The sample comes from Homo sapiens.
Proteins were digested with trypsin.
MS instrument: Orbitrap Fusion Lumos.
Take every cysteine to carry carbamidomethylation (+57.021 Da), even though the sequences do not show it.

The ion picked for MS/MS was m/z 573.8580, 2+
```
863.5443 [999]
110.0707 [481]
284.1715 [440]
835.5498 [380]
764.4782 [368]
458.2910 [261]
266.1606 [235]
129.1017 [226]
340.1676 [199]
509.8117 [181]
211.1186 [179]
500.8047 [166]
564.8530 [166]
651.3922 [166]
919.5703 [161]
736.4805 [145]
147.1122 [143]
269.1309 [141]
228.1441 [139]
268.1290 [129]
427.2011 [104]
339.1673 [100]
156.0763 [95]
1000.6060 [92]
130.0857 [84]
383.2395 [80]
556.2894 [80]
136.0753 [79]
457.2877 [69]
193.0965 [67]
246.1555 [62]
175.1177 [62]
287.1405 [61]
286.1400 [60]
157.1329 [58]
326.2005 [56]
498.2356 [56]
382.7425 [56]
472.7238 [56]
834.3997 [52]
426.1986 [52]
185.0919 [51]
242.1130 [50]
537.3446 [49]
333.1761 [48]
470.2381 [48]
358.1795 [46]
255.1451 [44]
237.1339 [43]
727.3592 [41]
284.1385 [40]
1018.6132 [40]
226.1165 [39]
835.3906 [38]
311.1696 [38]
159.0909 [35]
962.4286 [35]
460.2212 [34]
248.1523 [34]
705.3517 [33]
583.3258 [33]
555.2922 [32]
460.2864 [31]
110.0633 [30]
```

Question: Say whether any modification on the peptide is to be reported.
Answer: No, none.

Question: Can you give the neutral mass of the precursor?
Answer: 1145.701 Da [(m/z − 1.00728) × 2].

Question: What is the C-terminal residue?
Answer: Lysine, written K.

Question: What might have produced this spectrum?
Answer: ARPVINIVHK (almost certain, 99%)

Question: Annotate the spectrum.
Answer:
- immonium H, 110.0707
- y1-H2O, 129.1017
- y1-NH3, 130.0857
- y1, 147.1122
- b2-NH3, 211.1186
- b2, 228.1441
- int(VH), 237.1339
- y2-H2O, 266.1606
- y2, 284.1715
- b6²⁺, 326.2005
- b7²⁺, 382.7425
- y3, 383.2395
- y8²⁺, 460.2864
- b9²⁺, 500.8047
- b5, 537.3446
- parent-H2O²⁺, 564.8530
- b6, 651.3922
- a7, 736.4805
- b7, 764.4782
- a8, 835.5498
- b8, 863.5443
- y8, 919.5703
- b9, 1000.6060

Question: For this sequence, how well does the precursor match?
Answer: By calculation the m/z is 573.8589, which means an error of -1.6 ppm.

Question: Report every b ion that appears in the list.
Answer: b2, b5, b6, b7, b8 and b9.